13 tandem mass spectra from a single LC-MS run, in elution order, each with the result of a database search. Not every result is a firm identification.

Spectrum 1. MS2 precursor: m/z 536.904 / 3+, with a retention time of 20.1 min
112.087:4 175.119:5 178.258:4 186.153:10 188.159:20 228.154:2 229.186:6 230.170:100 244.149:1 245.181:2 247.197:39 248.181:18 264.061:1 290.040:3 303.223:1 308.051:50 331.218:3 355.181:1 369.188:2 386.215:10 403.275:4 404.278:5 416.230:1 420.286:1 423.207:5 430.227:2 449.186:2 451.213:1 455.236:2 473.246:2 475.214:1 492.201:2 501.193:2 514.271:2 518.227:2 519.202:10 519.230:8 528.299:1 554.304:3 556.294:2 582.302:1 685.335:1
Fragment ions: 175.119 = y1 +R | 386.215 = y4 +PGG | 331.218 = b1 +(+229.16)-T | 369.188 = y4-NH3 | 455.236 = y5-H3PO4 | 554.304 = y6-H3PO4 | 430.227 = b6-H3PO4²⁺ | 303.223 = a1 | 112.087 = Imm-R-NH3 | 230.170 = whole tag
Matches:
- (+229.16)-TS(+79.97)SSERVS(+79.97)PGGR | long shot
- (+229.16)-TSS(+79.97)SERVS(+79.97)PGGR | long shot
- (+229.16)-TSSS(+79.97)ERVS(+79.97)PGGR | long shot
- (+229.16)-TS(+79.97)S(+79.97)SERVSPGGR | long shot
The fragments leave the site open.

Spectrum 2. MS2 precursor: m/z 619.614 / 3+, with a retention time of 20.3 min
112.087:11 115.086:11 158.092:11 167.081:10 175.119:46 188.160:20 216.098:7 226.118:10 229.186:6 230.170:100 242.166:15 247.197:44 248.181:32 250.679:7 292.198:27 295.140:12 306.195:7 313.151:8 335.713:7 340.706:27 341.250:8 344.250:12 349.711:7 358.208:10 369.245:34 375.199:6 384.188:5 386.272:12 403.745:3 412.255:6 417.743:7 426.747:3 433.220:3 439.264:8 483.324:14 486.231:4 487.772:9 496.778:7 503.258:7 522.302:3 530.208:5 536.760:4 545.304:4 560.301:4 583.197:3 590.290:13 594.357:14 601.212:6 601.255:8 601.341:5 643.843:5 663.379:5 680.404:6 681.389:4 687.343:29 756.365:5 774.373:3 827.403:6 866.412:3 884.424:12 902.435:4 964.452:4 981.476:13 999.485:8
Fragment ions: 175.119 = y1 +R | 375.199 = y3 +AE | 503.258 = y4 +Q | 590.290 = y5 +S | 687.343 = y6 +P | 386.272 = b1 +(+229.16)-R | 483.324 = b2 +P | 242.166 = b2²⁺ | 306.195 = b3²⁺ +Q | 158.092 = y1-NH3 | 486.231 = y4-NH3 | 756.365 = y7-H3PO4 | 827.403 = y8-H3PO4 | 884.424 = y9-H3PO4 | 981.476 = y10-H3PO4 | 594.357 = b3-NH3 | 680.404 = b4-H3PO4 | 340.706 = b4-H3PO4²⁺ | 417.743 = b6-H3PO4²⁺ | 536.760 = b8-H3PO4²⁺ | 226.118 = internal PGA | 295.140 = internal PSQ-H2O | 313.151 = internal PSQ | 384.188 = internal PSQA | 112.087 = Imm-R-NH3 | 230.170 = whole tag
Matches:
- (+229.16)-RPQS(+79.97)PGAS(+79.97)PSQAER | near certain
Share of listed intensity explained: 53% | Source protein: Msx2-interacting protein (SPEN, Q96T58) | Species: Homo sapiens

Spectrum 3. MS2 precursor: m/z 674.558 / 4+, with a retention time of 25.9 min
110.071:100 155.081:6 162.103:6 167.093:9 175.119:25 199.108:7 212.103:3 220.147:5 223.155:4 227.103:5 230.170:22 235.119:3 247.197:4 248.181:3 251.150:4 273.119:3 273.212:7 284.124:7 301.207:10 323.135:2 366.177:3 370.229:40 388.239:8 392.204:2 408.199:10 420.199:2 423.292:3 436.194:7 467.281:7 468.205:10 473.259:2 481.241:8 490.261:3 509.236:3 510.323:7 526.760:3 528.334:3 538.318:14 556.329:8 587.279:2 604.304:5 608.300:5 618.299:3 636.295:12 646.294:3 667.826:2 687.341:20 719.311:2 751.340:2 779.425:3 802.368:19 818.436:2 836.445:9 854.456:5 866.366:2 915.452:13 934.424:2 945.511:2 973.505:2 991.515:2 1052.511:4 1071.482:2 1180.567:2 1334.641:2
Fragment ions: 175.119 = y1 +R | 490.261 = y4 +SLD | 604.304 = y5 +N | 751.340 = y6 +M(+15.99) | 866.366 = y7 +D | 301.207 = b1 +(+229.16)-A | 468.205 = b2 +S(+79.97) | 636.295 = b4 +PA | 934.424 = b8 | 1071.482 = b9 +H | 273.119 = y2-NH3 | 587.279 = y5-NH3 | 687.341 = y6-CH4SO | 802.368 = y7-CH4SO | 915.452 = y8-CH4SO | 1052.511 = y9-CH4SO | 1180.567 = y11-CH4SO | 1334.641 = y13-CH4SO | 370.229 = b2-H3PO4 | 467.281 = b3-H3PO4 | 538.318 = b4-H3PO4 | 779.425 = b7-H3PO4 | 836.445 = b8-H3PO4 | 973.505 = b9-H3PO4 | 273.212 = a1 | 608.300 = a4 | 155.081 = internal PG | 199.108 = internal PE-CO | 212.103 = internal GPG | 223.155 = internal HL-CO | 227.103 = internal PE | 235.119 = internal HP | 251.150 = internal HL | 284.124 = internal PEG | 366.177 = internal HLD | 436.194 = internal PGSGH | 509.236 = internal PEGPGA | 110.071 = Imm-H | 230.170 = whole tag
Matches:
- (+229.16)-AS(+79.97)PAPGSGHPEGPGAHLDM(+15.99)NSLDR | near certain
Share of listed intensity explained: 79% | Source protein: Mitochondrial import receptor subunit TOM70 (TOMM70, O94826) | Species: Homo sapiens

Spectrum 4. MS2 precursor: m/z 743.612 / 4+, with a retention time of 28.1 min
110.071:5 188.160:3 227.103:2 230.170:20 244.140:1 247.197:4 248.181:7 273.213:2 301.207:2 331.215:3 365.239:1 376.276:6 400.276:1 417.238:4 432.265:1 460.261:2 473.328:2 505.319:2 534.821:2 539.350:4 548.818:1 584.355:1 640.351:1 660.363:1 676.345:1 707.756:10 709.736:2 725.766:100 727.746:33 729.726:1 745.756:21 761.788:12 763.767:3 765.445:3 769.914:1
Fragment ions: 376.276 = y1 +K(+229.16) | 505.319 = y2 +E | 331.215 = y3²⁺ +R | 417.238 = y5²⁺ +GD | 301.207 = b1 +(+229.16)-A | 400.276 = b2 +V | 548.818 = b8²⁺ | 539.350 = b3-NH3 | 765.445 = b5-NH3 | 432.265 = b6-H2O²⁺ | 273.213 = a1 | 230.170 = whole tag
Matches:
- (+229.16)-AVRPEVNTVASS(+79.97)DEVC(+57.02)DGDREK(+229.16) | toss-up
- (+229.16)-AVRPEVNTVAS(+79.97)SDEVC(+57.02)DGDREK(+229.16) | toss-up
The fragments leave the site open.
Source protein: Lysine-specific demethylase PHF2 (PHF2, O75151) | Species: Homo sapiens

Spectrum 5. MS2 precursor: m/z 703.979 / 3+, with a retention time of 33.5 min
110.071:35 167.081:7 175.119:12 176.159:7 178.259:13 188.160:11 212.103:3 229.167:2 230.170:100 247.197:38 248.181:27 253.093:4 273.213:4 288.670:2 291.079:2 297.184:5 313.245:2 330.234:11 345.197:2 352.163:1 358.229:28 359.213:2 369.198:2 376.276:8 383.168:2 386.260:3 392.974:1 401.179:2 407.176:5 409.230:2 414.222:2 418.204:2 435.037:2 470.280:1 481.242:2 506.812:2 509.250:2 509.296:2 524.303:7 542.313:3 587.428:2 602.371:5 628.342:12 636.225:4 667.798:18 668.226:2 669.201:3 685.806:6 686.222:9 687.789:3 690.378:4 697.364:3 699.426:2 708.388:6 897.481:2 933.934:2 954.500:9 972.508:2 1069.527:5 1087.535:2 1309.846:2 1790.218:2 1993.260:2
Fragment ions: 175.119 = y1 +R | 418.204 = y3 +QD | 628.342 = y5 +PL | 358.229 = b1 +(+229.16)-Q | 542.313 = b3 +PS | 401.179 = y3-NH3 | 697.364 = y6-H3PO4 | 897.481 = y8-H3PO4 | 954.500 = y9-H3PO4 | 1069.527 = y10-H3PO4 | 524.303 = b3-H2O | 708.388 = b5-H3PO4 | 509.250 = b8-H3PO4²⁺ | 330.234 = a1 | 110.071 = Imm-H | 230.170 = whole tag
Matches:
- (+229.16)-QPSPS(+79.97)HDGSLS(+79.97)PLQDR | likely
- (+229.16)-QPS(+79.97)PSHDGSLS(+79.97)PLQDR | long shot
- (+229.16)-QPSPS(+79.97)HDGS(+79.97)LSPLQDR | long shot
The fragments leave the site open.
Source protein: Protein phosphatase 1 regulatory subunit 14A (PPP1R14A, Q96A00) | Species: Homo sapiens

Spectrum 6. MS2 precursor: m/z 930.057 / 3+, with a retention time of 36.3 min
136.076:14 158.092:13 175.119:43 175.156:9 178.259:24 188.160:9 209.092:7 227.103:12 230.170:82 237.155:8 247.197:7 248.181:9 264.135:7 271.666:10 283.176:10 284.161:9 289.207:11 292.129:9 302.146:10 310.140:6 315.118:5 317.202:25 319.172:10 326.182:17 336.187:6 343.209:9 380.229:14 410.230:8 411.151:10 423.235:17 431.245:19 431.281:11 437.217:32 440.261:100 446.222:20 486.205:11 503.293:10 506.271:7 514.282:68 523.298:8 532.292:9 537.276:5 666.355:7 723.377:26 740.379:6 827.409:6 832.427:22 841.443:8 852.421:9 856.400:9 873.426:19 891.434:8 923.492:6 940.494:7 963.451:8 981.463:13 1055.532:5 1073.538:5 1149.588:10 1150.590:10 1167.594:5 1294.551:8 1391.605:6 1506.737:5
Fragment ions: 175.119 = y1 +R | 319.172 = y3 +SG | 503.293 = y5 +AL | 666.355 = y6 +Y | 723.377 = y7 +G | 852.421 = y8 +E | 981.463 = y9 +E | 317.202 = b1 +(+229.16)-S | 237.155 = b2²⁺ +R | 486.205 = b6²⁺ | 158.092 = y1-NH3 | 302.146 = y3-NH3 | 963.451 = y9-H2O | 1294.551 = y12-H3PO4 | 1391.605 = y13-H3PO4 | 271.666 = b3-H3PO4²⁺ | 336.187 = b4-H3PO4²⁺ | 873.426 = b6-H3PO4 | 437.217 = b6-H3PO4²⁺ | 1073.538 = b8-H3PO4 | 537.276 = b8-H3PO4²⁺ | 289.207 = a1 | 292.129 = internal GYA | 136.076 = Imm-Y | 230.170 = whole tag
Matches:
- (+229.16)-SRS(+79.97)ESDLSQPES(+79.97)DEEGYALSGR | very likely
Share of listed intensity explained: 43% | Source protein: Probable E3 ubiquitin-protein ligase HERC1 (HERC1, Q15751) | Species: Homo sapiens

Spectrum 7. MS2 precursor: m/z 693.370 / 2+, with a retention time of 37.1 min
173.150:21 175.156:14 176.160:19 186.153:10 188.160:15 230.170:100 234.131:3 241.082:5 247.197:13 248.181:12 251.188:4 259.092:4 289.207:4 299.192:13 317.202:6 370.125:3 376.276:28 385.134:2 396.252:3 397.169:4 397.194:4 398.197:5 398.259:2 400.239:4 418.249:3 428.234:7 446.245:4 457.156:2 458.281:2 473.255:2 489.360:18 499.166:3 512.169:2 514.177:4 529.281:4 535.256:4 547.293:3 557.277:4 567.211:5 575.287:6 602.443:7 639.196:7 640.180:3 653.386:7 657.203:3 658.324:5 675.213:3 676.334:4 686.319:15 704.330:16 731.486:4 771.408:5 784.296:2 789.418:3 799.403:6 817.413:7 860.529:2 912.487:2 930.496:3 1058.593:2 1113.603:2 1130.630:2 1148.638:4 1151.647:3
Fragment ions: 376.276 = y1 +K(+229.16) | 489.360 = y2 +L | 602.443 = y3 +L | 731.486 = y4 +E | 860.529 = y5 +E | 784.296 = b4 | 428.234 = b2-H3PO4 | 557.277 = b3-H3PO4 | 686.319 = b4-H3PO4 | 799.403 = b5-H3PO4 | 912.487 = b6-H3PO4 | 230.170 = whole tag
Matches:
- (+229.16)-ES(+79.97)EELLK(+229.16) | toss-up
- (+229.16)-ES(+79.97)EEILK(+229.16) | toss-up
- (+229.16)-S(+79.97)EEELLK(+229.16) | long shot

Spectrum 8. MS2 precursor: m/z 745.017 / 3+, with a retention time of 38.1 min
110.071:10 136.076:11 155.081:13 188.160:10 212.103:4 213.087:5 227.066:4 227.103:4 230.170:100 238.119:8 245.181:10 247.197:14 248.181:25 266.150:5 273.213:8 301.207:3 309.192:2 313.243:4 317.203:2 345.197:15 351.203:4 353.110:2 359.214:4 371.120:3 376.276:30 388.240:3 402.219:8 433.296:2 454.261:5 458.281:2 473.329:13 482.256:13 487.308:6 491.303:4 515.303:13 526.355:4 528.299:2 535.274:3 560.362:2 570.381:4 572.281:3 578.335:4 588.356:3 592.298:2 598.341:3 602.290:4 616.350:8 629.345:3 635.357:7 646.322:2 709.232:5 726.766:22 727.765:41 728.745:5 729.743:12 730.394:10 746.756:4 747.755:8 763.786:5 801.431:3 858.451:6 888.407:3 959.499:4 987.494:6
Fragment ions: 376.276 = y1 +K(+229.16) | 491.303 = y2 +D | 578.335 = y3 +S | 635.357 = y4 +G | 345.197 = b1 +(+229.16)-D | 402.219 = b2 +G | 515.303 = b3 +L | 616.350 = b4 +T | 730.394 = b5 +N | 801.431 = b6 +A | 858.451 = b7 +G | 987.494 = b8 +E | 598.341 = b4-H2O | 317.203 = a1 | 487.308 = a3 | 588.356 = a4 | 959.499 = a8 | 230.170 = whole tag
Matches:
- (+229.16)-DGLTNAGELES(+79.97)DSGSDK(+229.16) | toss-up
- (+229.16)-DGLTNAGELESDS(+79.97)GSDK(+229.16) | toss-up
The fragments leave the site open.
Source protein: Polycomb complex protein BMI-1 (BMI1, P35226) | Species: Homo sapiens

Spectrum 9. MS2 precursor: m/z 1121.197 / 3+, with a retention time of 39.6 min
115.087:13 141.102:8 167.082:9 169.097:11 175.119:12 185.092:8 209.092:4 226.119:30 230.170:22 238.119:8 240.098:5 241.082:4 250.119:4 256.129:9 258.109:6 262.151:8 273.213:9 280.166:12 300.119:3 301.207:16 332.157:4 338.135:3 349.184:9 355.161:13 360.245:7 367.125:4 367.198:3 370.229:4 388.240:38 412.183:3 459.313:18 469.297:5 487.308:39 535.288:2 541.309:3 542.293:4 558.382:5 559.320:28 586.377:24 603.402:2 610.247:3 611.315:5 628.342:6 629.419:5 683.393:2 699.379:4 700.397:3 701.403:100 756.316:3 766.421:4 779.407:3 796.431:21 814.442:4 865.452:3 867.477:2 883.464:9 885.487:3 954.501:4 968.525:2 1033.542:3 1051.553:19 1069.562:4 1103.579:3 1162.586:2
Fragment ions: 175.119 = y1 +R | 262.151 = y2 +S | 349.184 = y3 +S | 559.320 = y5 +PL | 280.166 = y5²⁺ | 301.207 = b1 +(+229.16)-A | 388.240 = b2 +S | 487.308 = b3 +V | 586.377 = b4 +V | 701.403 = b5 +D | 885.487 = b7 +PS | 332.157 = y3-NH3 | 541.309 = y5-H2O | 542.293 = y5-NH3 | 628.342 = y6-H3PO4 | 699.379 = y7-H3PO4 | 796.431 = y8-H3PO4 | 883.464 = y9-H3PO4 | 954.501 = y10-H3PO4 | 1051.553 = y11-H3PO4 | 370.229 = b2-H2O | 469.297 = b3-H2O | 683.393 = b5-H2O | 867.477 = b7-H2O | 968.525 = b8-H2O | 273.213 = a1 | 360.245 = a2 | 459.313 = a3 | 558.382 = a4 | 141.102 = internal PA-CO | 167.082 = internal PS-H2O | 169.097 = internal PA | 185.092 = internal PS | 226.119 = internal PQ | 238.119 = internal SPA-H2O | 240.098 = internal QE-H2O | 256.129 = internal SPA | 258.109 = internal QE | 300.119 = internal DPS | 355.161 = internal PQE | 412.183 = internal PQEG | 230.170 = whole tag
Matches:
- (+229.16)-ASVVDPSTESSPAPQEGSEQPASPAS(+79.97)PLSSR | very likely
- (+229.16)-ASVVDPSTESSPAPQEGSEQPAS(+79.97)PASPLSSR | long shot
The fragments leave the site open.
Share of listed intensity explained: 87% | Source protein: TBC1 domain family member 9B (TBC1D9B, Q66K14) | Species: Homo sapiens

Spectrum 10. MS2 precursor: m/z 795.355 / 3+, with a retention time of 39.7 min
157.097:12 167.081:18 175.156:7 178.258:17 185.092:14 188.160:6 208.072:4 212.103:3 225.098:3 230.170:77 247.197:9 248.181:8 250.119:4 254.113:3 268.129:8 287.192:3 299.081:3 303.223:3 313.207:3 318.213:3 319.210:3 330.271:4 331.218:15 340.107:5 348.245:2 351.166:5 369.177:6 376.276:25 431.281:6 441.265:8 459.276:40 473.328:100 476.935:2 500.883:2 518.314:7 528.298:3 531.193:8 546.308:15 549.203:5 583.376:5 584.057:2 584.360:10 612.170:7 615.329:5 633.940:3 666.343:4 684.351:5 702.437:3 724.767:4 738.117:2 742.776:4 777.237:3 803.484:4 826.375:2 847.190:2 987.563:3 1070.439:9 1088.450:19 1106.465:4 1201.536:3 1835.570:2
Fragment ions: 376.276 = y1 +K(+229.16) | 473.328 = y2 +P | 702.437 = y4 +TQ | 803.484 = y5 +T | 331.218 = b1 +(+229.16)-T | 459.276 = b2 +Q | 546.308 = b3 +S | 583.376 = y3-H2O | 584.360 = y3-NH3 | 441.265 = b2-H2O | 528.298 = b3-H2O | 615.329 = b4-H3PO4 | 1106.465 = b8-H3PO4 | 303.223 = a1 | 431.281 = a2 | 518.314 = a3 | 230.170 = whole tag
Matches:
- (+229.16)-TQSS(+79.97)SC(+57.02)EDLPS(+79.97)TTQPK(+229.16) | toss-up
- (+229.16)-TQSSS(+79.97)C(+57.02)EDLPS(+79.97)TTQPK(+229.16) | long shot
- (+229.16)-TQSS(+79.97)S(+79.97)C(+57.02)EDLPSTTQPK(+229.16) | long shot
The fragments leave the site open.
Source protein: Isoform 3 of Peripheral plasma membrane protein CASK (CASK, O14936-3) | Species: Homo sapiens

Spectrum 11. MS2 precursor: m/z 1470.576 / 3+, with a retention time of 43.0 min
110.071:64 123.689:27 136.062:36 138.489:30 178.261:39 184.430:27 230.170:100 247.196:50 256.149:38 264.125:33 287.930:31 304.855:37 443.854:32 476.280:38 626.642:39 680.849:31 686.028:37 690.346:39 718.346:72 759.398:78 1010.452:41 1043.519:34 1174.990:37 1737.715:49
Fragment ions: nothing assigned
Matches: no reliable match

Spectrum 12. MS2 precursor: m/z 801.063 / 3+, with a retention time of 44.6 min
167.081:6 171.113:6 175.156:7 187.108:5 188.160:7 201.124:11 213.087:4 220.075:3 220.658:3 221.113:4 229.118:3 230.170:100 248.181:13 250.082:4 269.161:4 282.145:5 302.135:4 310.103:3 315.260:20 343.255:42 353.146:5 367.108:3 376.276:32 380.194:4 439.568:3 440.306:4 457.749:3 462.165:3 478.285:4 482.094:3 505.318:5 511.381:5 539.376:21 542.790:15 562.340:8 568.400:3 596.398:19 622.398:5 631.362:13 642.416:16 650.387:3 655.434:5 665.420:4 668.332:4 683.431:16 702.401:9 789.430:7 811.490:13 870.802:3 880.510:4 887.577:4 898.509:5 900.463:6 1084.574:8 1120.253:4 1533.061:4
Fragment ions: 376.276 = y1 +K(+229.16) | 505.318 = y2 +E | 562.340 = y3 +G | 343.255 = b1 +(+229.16)-L | 440.306 = b2 +P | 539.376 = b3 +V | 596.398 = b4 +G | 683.431 = b5 +S | 811.490 = b6 +Q | 631.362 = y4-H3PO4 | 702.401 = y5-H3PO4 | 789.430 = y6-H3PO4 | 665.420 = b5-H2O | 315.260 = a1 | 511.381 = a3 | 568.400 = a4 | 655.434 = a5 | 187.108 = internal SV | 201.124 = internal DL-CO | 229.118 = internal DL | 302.135 = internal SVD | 462.165 = internal C(+57.02)SVD | 230.170 = whole tag
Matches:
- (+229.16)-LPVGSQC(+57.02)SVDLESAS(+79.97)GEK(+229.16) | near certain
Share of listed intensity explained: 67% | Source protein: Tenascin (TNC, P24821) | Species: Homo sapiens

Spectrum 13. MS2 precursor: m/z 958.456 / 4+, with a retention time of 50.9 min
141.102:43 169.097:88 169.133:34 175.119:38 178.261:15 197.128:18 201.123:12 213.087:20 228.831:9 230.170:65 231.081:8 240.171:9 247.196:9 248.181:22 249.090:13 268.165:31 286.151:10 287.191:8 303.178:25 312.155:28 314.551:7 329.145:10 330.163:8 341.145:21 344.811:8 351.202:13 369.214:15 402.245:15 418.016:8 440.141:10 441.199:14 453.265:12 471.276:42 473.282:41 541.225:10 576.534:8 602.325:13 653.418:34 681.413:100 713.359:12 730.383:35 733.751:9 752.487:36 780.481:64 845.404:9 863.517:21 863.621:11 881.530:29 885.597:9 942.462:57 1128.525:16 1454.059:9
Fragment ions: 175.119 = y1 +R | 303.178 = y2 +Q | 402.245 = y3 +V | 473.282 = y4 +A | 602.325 = y5 +E | 730.383 = y6 +Q | 845.404 = y7 +D | 942.462 = y8 +P | 1128.525 = y10 +GE | 287.191 = b1 +(+229.16)-G | 471.276 = b3 +PS | 681.413 = b5 +PL | 780.481 = b6 +V | 881.530 = b7 +T | 286.151 = y2-NH3 | 713.359 = y6-NH3 | 453.265 = b3-H2O | 863.517 = b7-H2O | 653.418 = a5 | 752.487 = a6 | 141.102 = internal PA-CO | 169.097 = internal PA | 169.133 = internal VP-CO | 197.128 = internal VP | 201.123 = internal VT | 213.087 = internal PD | 231.081 = internal TM(+15.99)-H2O | 249.090 = internal TM(+15.99) | 268.165 = internal PAV | 312.155 = internal PVD | 329.145 = internal QEA | 341.145 = internal PDQ | 369.214 = internal PAVT | 441.199 = internal PVDE | 541.225 = internal PDQEA | 230.170 = whole tag
Matches:
- (+229.16)-GPSPLVTM(+15.99)T(+79.97)PAVPAVTPVDEESSDGEPDQEAVQR | likely
- (+229.16)-GPSPLVTM(+15.99)TPAVPAVT(+79.97)PVDEESSDGEPDQEAVQR | long shot
The fragments leave the site open.

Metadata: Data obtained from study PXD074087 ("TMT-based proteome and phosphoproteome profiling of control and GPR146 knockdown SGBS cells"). Taxonomy: Homo sapiens. Urea lysis, TCEP/chloroacetamide, Lys-C/trypsin digestion, HLB desalting; TiO2 phosphopeptide enrichment; TMT6plex labelling, pooling, high-pH RP fractionation; nLC1000 with 50 cm EasySpray C18, 70 min gradient, Orbitrap Fusion Lumos DDA positive mode, HCD. Sample details: strain: SGBS; material: preadipocyte cells; extract: TiO2-enriched phosphopeptides; multiplexed conditions: control and GPR146 knockdown, 3 replicates each. The digestion used trypsin. Instrument = Orbitrap Fusion Lumos; fragmentation = HCD.